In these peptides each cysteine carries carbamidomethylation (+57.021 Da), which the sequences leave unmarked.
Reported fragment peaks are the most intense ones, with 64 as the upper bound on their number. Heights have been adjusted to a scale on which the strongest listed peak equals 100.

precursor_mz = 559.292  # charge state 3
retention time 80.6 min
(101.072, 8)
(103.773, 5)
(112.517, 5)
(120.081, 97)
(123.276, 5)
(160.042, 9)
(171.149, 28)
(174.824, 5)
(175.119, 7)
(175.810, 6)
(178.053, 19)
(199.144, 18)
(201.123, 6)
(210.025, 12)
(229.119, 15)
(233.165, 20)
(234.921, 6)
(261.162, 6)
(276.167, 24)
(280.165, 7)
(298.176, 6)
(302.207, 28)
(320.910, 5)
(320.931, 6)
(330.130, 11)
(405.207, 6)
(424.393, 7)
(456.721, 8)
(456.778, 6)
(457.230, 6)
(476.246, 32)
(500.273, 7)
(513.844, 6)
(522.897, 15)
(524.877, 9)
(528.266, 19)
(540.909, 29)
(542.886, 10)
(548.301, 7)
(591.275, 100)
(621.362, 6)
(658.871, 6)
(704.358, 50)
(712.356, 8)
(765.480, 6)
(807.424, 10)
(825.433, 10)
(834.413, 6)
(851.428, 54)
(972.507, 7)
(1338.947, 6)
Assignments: 175.119 y1, 276.167 y2, 405.207 y3, 476.246 y4, 591.275 y5, 704.358 y6, 851.428 y7, 199.144 b2, 457.230 b4, 528.266 b5, 712.356 b7, 825.433 b8, 972.507 b9, 807.424 b8-H2O, 171.149 a2, 500.273 a5, 201.123 internal-SI, 229.119 internal-VE, 233.165 internal-IF-CO, 261.162 internal-IF, 280.165 internal-PSI-H2O, 298.176 internal-PSI, 330.130 internal-EEA, 120.081 imm(F)
Rank 1: VVEEAPSIFLDAETR [confident]
Mods: none
Elemental formula: C74H118N18O26
Matched intensity: 69%
Protein match: Propionyl-CoA carboxylase alpha chain, mitochondrial (PCCA, P05165)
Species: Homo sapiens
Neutral mass: 1674.854 Da
Order taken from the database: P6-S7

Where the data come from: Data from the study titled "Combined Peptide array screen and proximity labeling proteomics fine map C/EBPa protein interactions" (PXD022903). The sample analysed here came from Homo sapiens. The sample: strain: NB4; material: cells; extract: neutravidin pulldown of biotinylated proteins; method: BioID, label-free DDA, Q Exactive HF-X. Enzymatic digestion was performed using trypsin. Which fragmentation method? HCD.